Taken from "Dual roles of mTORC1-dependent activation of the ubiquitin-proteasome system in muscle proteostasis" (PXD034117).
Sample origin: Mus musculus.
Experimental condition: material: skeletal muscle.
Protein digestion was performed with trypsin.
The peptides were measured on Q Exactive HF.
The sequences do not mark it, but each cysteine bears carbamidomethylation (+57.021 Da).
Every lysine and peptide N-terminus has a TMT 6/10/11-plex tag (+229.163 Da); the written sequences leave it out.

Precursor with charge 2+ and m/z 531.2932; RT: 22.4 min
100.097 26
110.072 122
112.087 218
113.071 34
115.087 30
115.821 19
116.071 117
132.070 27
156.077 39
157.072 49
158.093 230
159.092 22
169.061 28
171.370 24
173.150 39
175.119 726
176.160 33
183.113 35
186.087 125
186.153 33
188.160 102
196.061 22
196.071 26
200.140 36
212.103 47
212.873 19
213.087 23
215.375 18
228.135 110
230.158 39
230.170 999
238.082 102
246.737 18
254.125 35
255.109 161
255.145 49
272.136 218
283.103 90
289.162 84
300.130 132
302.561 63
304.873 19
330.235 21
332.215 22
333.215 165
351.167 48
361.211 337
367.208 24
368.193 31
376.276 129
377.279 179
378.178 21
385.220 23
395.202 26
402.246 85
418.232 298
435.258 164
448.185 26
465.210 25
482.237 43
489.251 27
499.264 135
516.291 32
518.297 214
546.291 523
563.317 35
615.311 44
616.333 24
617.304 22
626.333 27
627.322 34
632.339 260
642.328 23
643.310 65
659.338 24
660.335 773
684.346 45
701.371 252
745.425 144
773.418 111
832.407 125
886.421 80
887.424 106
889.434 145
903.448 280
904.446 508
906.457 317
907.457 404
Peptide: MGQNLNR 0.99
Calculated monoisotopic mass: 1060.5651 Da; Mass error: +6.4 ppm; Explained intensity: 59%; Bond coverage: 6 of 6; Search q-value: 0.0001; Order not fixed by the main ion series: none
Annotation:
| m/z | ion |
|---|---|
| 112.087 | Imm-R-NH3 |
| 158.093 | y1-NH3 |
| 175.119 | y1 |
| 186.087 | int GQ |
| 200.140 | int NL-CO |
| 228.135 | int NL |
| 230.170 | intact tag |
| 272.136 | y2-NH3 |
| 289.162 | y2 |
| 300.130 | int GQN |
| 333.215 | a1 |
| 361.211 | b1 |
| 385.220 | y3-NH3 |
| 402.246 | y3 |
| 418.232 | b2 |
| 499.264 | y4-NH3 |
| 516.291 | y4 |
| 518.297 | a3 |
| 546.291 | b3 |
| 627.322 | y5-NH3 |
| 632.339 | a4 |
| 642.328 | b4-H2O |
| 643.310 | b4-NH3 |
| 660.335 | b4 |
| 684.346 | y6-NH3 |
| 701.371 | y6 |
| 745.425 | a5 |
| 773.418 | b5 |